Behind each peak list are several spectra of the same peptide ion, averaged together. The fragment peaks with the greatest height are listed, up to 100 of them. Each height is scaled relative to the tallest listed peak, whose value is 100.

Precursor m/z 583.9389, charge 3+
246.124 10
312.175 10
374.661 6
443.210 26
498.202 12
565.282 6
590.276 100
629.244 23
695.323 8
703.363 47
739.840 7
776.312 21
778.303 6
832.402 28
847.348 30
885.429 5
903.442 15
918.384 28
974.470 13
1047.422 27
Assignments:
246.124	a2
312.175	y2
443.210	y3
498.202	b4
590.276	y4
629.244	b5
695.323	y11²⁺
703.363	y5
776.312	b6
832.402	y6
847.348	b7
885.429	y7-H2O
903.442	y7
918.384	b8
974.470	y8
1047.422	b9
Leading candidate: C(cam)LSHMFAAEIFMHR
Conf.: almost certain, 99%
Theoretical neutral mass: 1748.7949 Da
Explained intensity: 94%

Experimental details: The sample was obtained from Zea mays. The technique used to fragment the peptides was CID.